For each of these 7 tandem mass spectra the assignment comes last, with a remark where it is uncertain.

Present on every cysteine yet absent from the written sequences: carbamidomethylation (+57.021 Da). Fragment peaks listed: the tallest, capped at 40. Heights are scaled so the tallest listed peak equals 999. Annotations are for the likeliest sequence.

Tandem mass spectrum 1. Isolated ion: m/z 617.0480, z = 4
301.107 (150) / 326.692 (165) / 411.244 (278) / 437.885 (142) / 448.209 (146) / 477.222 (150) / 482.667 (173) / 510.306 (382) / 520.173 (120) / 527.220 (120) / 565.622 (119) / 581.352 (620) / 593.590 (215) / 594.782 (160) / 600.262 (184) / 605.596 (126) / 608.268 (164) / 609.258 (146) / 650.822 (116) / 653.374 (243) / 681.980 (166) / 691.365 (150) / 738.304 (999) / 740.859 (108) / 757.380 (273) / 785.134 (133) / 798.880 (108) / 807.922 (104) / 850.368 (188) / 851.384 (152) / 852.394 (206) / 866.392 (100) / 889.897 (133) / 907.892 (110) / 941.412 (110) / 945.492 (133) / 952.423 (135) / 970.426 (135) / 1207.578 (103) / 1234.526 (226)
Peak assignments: y3 411.244, y4 510.306, y5 581.352, y6++ 326.692, y14++ 757.380, b5 609.258, b6 738.304, b7 851.384, b8 952.423, b15++ 850.368, y13-NH3++ 691.365, y15-H2O++ 798.880
Candidates:
1. HEVDQELTDGFKN[Deamidated]GQNAAVVHR (prob. 80%)
2. HEVDQELTDGFKNGQN[Deamidated]AAVVHR (prob. 5%)
3. something unlisted (prob. 15%)

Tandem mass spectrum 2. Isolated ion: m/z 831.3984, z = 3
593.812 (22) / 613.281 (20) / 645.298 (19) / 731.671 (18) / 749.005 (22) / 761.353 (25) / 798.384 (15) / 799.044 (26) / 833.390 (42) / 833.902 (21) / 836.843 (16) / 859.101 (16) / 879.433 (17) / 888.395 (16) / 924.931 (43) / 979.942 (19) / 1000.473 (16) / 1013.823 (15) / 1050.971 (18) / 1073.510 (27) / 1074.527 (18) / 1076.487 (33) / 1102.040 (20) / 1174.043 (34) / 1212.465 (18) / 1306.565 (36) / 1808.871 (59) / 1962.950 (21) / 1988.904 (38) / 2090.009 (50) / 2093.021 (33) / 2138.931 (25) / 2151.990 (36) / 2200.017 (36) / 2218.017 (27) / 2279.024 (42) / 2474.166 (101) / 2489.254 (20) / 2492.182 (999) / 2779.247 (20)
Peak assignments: y11++ 593.812, y17 1988.904, y18 2151.990, y18++ 1076.487, b10 1306.565, b19 2218.017, b18-H2O++ 1050.971, b19-H2O 2200.017, precursor 2492.182
Candidates:
1. VLQYYQESEKPEELGSVTVQK with a calcium ion in place of two protons (+37.947 Da); the site is not settled (prob. 40%)
2. something unlisted (prob. 60%)

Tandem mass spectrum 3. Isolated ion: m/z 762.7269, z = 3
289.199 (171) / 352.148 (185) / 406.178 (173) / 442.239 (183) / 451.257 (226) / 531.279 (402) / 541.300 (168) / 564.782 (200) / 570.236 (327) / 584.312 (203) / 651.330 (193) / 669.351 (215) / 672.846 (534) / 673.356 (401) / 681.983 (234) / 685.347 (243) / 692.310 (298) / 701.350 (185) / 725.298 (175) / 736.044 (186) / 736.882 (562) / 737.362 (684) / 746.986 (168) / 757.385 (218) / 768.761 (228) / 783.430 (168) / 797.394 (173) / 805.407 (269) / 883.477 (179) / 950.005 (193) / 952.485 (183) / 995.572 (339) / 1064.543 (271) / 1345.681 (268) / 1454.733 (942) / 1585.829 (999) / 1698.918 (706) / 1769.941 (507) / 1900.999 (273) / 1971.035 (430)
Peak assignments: y4 531.279, y8 995.572, y11++ 672.846, y12++ 736.882, y13 1585.829, y14 1698.918, y15 1769.941, y16++ 950.005, y19++ 1064.543, b8 701.350, y5-NH3 651.330, y12-H2O 1454.733
Candidates:
1. GTGTAEALLQN[Deamidated]AYLTIHNELR (prob. 70%)
2. GTGTAEALLQ[Deamidated]NAYLTIHNELR (prob. 10%)
3. something unlisted (prob. 20%)

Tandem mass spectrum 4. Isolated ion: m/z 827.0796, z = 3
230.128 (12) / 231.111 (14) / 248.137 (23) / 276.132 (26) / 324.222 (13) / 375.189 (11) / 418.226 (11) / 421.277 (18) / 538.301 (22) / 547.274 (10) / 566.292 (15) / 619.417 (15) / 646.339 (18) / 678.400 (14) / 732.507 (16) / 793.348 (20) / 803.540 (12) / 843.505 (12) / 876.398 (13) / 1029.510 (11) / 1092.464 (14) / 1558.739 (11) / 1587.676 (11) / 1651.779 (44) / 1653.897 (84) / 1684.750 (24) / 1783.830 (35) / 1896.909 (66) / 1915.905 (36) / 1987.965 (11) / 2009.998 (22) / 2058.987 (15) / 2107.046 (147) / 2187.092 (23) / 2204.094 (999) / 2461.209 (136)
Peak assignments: y4 418.226, y5 547.274, y6 646.339, y8 876.398, y10 1092.464, y15++ 793.348, y16 1684.750, y17 1783.830, y18 1896.909, y19 2009.998, y20 2107.046, y21 2204.094, b2 276.132, y21-NH3 2187.092, b5-NH3 566.292, b6-H2O 678.400, b18-NH3 1915.905, a2 248.137, PPILVV internal 619.417
Candidates:
1. QFPPILVVLASAESEDDVEEAAK, carrying a sodium ion in place of a proton (+21.982 Da) at an undetermined site (prob. 90%)

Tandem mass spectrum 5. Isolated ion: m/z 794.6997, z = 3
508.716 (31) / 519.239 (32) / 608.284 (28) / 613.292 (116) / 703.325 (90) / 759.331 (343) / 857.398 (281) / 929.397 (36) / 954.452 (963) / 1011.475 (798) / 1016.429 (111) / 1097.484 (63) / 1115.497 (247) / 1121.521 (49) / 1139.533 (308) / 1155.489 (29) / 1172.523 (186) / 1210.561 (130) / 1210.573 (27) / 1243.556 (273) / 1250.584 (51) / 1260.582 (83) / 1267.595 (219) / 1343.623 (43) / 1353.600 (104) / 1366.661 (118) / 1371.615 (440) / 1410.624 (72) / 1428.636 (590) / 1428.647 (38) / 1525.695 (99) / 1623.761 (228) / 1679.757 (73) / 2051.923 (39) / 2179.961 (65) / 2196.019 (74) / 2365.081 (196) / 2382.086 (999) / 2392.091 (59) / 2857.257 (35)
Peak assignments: y5 519.239, y7 703.325, y9 857.398, y10 954.452, y11 1011.475, y12 1139.533, y13 1210.573, y14 1267.595, y15 1366.661, y18 1623.761, y24 2196.019, b8 759.331, b10 929.397, b11 1016.429, b11++ 508.716, b12 1115.497, b13 1172.523, b14 1243.556, b15 1371.615, b16 1428.636, b17 1525.695, b19 1679.757, y12-H2O 1121.521, b12-H2O 1097.484, b13-NH3 1155.489, b15-H2O 1353.600, b16-H2O 1410.624, a15 1343.623, precursor 2382.086
Candidates:
1. GESGNKGEP[Oxidation]GSVGAQGPPGPSGEEGK (prob. 75%)
2. something unlisted (prob. 25%)

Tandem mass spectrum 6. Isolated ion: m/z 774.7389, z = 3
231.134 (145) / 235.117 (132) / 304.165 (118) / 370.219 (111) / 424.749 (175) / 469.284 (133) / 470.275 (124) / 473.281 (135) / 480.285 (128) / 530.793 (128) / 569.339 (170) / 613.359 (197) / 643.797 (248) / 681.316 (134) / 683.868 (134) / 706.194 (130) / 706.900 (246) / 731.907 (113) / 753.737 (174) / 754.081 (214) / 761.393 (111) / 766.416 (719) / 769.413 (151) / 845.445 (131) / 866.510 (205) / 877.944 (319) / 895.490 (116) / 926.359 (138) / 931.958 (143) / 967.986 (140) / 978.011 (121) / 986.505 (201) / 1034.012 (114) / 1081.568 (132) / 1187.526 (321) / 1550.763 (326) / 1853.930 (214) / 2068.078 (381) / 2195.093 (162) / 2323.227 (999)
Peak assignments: y11 1187.526, y12++ 643.797, b4 470.275, b5 569.339, b8 866.510, b18++ 931.958, y2-NH3 231.134, y19-NH3++ 967.986, b8-H2O++ 424.749
Candidates:
1. KQNVVPTVVAVGGDVDM[Oxidation]DVLTK with a sodium ion in place of a proton (+21.982 Da); the site is not settled (prob. 40%)
2. something unlisted (prob. 60%)

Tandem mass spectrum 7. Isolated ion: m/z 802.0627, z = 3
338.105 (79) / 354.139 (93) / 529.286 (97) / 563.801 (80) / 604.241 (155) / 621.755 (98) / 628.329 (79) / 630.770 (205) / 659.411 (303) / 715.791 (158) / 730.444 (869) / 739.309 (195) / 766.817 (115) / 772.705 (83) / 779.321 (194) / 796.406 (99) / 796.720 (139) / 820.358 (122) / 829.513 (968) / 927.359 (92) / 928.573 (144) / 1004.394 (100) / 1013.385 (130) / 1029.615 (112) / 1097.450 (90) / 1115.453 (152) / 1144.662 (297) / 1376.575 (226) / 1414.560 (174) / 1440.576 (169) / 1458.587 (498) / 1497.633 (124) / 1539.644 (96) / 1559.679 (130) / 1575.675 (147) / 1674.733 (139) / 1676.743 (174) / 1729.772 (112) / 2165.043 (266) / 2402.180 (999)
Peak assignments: y6 659.411, y7 730.444, y8 829.513, y9 928.573, y10 1029.615, y11 1144.662, b12++ 630.770, b15 1575.675, b16 1674.733, b3-H2O 354.139, b9-NH3 927.359, b11-NH3 1115.453, b12-H2O++ 621.755, b14-H2O 1458.587, b15-H2O++ 779.321
Candidates:
1. QQN[Deamidated]SHGGFSSTQDTVVALQALSK (prob. 60%)
2. QQ[Deamidated]NSHGGFSSTQDTVVALQALSK (prob. 20%)
3. something unlisted (prob. 20%)

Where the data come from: This one is from Mus musculus. The proteins underwent trypsin digestion. The experiment used timsTOF Pro as its mass spectrometer. The software merged each recognised isotope cluster into one peak at charge 1.